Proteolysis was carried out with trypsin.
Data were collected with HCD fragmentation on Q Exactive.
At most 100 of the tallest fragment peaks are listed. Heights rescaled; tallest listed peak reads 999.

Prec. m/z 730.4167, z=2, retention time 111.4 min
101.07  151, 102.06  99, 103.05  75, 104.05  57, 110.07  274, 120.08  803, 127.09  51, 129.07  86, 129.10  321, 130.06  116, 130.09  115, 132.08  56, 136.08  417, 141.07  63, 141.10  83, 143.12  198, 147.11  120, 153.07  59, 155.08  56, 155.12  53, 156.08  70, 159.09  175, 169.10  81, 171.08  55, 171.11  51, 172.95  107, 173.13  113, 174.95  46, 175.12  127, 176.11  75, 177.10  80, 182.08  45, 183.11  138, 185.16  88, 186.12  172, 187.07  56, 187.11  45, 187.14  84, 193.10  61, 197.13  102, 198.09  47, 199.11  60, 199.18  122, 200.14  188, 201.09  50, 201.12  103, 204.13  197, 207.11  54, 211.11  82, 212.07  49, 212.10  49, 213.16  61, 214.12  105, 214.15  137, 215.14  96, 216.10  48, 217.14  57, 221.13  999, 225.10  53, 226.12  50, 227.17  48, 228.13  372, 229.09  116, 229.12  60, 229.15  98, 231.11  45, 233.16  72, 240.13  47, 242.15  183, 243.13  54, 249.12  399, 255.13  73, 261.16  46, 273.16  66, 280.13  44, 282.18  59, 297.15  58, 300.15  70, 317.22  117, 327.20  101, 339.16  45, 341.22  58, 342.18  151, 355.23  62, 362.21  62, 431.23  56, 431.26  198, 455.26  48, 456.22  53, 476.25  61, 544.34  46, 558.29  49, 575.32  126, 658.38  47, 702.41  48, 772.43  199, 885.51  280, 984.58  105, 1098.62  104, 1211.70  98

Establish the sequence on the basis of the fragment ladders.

The neutral mass calculated from the precursor m/z 730.4167 and charge 2+ is 1458.819 Da.

Starting from water plus a proton (19.018), the y series reads from the C-terminus:
y1 147.11: +128.09 = K
y2 204.13: +57.02 = G
y3 317.22: +113.09 = L/I
y4 431.26: +114.04 = N
y5 544.34: +113.08 = L/I
y6 658.38: +114.04 = N
y7 772.43: +114.05 = N
y8 885.51: +113.08 = L/I
y9 984.58: +99.07 = V
y10 1098.62: +114.04 = N
y11 1211.70: +113.08 = L/I
MH+ exceeds the last y ion by 248.13, corresponding to a gap that may be F + T (this step gives no order)

Beginning at a proton (1.007), read the b ions from the N-terminus:
b2 249.12: +248.11 = a gap that may be F + T (this step gives no order)
b3 362.21: +113.09 = L/I
b4 476.25: +114.04 = N
b5 575.32: +99.07 = V

Partial sequence: (248.11 Da)LNVLNNLNLGK. L stands for leucine or isoleucine, which have the same mass.

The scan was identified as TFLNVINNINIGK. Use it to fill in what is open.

248.11: TF, 248.116 by calculation
Calculated mass 1458.819 Da; observed 1458.819 Da.

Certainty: 0.99
Marked peaks:
120.08,Imm-F
129.10,y1-H2O+
130.09,y1-NH3+
147.11,y1+
186.12,y2-H2O+
187.11,y2-NH3+
204.13,y2+
221.13,a2+
231.11,b2-H2O+
249.12,b2+
317.22,y3+
327.20,internal LNV
341.22,internal INI
342.18,internal INN
362.21,b3+
431.26,y4+
455.26,internal INNI
456.22,internal NNIN
476.25,b4+
544.34,y5+
558.29,b5-NH3+
575.32,b5+
658.38,y6+
772.43,y7+
885.51,y8+
984.58,y9+
1098.62,y10+
1211.70,y11+